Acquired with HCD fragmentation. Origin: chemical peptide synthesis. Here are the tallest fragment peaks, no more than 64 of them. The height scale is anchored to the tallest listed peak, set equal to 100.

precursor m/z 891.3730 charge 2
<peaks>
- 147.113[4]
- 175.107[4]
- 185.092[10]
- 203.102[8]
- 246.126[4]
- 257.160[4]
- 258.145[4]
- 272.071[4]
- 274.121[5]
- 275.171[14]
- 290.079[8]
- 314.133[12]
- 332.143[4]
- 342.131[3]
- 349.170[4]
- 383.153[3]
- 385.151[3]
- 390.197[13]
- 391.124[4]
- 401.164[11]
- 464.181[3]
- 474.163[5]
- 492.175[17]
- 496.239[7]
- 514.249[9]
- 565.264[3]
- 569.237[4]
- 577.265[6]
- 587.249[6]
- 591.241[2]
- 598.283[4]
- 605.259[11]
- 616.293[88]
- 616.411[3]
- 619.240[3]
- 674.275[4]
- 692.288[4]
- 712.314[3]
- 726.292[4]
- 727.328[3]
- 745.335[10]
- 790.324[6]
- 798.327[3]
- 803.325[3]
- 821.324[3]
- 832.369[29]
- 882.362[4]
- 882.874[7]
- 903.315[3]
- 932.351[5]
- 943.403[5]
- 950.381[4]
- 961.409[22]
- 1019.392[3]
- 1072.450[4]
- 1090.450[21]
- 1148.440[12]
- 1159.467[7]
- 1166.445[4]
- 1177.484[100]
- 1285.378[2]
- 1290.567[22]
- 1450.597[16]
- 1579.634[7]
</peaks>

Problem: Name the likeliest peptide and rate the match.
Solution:
- TTEC[Carbamidomethyl]ISEESEPEDQK [99%]

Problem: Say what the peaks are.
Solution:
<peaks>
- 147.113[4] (y1)
- 175.107[4] (a2)
- 185.092[10] (b2-H2O)
- 203.102[8] (b2)
- 246.126[4] (internal C[Carbamidomethyl]I-CO)
- 257.160[4] (y2-H2O)
- 258.145[4] (y2-NH3)
- 272.071[4] (internal EC[Carbamidomethyl]-H2O)
- 274.121[5] (internal C[Carbamidomethyl]I)
- 275.171[14] (y2)
- 290.079[8] (internal EC[Carbamidomethyl])
- 314.133[12] (b3-H2O)
- 332.143[4] (b3)
- 342.131[3] (internal PED)
- 349.170[4] (?)
- 383.153[3] (?)
- 385.151[3] (?)
- 390.197[13] (y3)
- 391.124[4] (internal TEC[Carbamidomethyl])
- 401.164[11] (?)
- 464.181[3] (a4)
- 474.163[5] (b4-H2O)
- 492.175[17] (b4)
- 496.239[7] (?)
- 514.249[9] (?)
- 565.264[3] (?)
- 569.237[4] (?)
- 577.265[6] (a5)
- 587.249[6] (b5-H2O)
- 591.241[2] (?)
- 598.283[4] (y5-H2O)
- 605.259[11] (b5)
- 616.293[88] (y5)
- 616.411[3] (?)
- 619.240[3] (?)
- 674.275[4] (b6-H2O)
- 692.288[4] (b6)
- 712.314[3] (?)
- 726.292[4] (?)
- 727.328[3] (y6-H2O)
- 745.335[10] (y6)
- 790.324[6] (y13^2)
- 798.327[3] (?)
- 803.325[3] (b7-H2O)
- 821.324[3] (?)
- 832.369[29] (y7)
- 882.362[4] (precursor-H2O^2)
- 882.874[7] (?)
- 903.315[3] (?)
- 932.351[5] (?)
- 943.403[5] (y8-H2O)
- 950.381[4] (b8)
- 961.409[22] (y8)
- 1019.392[3] (b9-H2O)
- 1072.450[4] (y9-H2O)
- 1090.450[21] (y9)
- 1148.440[12] (b10-H2O)
- 1159.467[7] (y10-H2O)
- 1166.445[4] (b10)
- 1177.484[100] (y10)
- 1285.378[2] (?)
- 1290.567[22] (y11)
- 1450.597[16] (y12)
- 1579.634[7] (y13)
</peaks>

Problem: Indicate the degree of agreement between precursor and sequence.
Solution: Theory gives m/z 891.3727; the error is then +0.3 ppm.

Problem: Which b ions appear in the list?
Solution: b2, b3, b4, b5, b6, b8 and b10.

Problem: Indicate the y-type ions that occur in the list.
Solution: y1, y2, y3, y5, y6, y7, y8, y9, y10, y11, y12 and y13.

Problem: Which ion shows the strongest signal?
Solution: m/z: 1177.484 | Ion: y10 | Description: the last 10 residues (SEESEPEDQK), charge 1+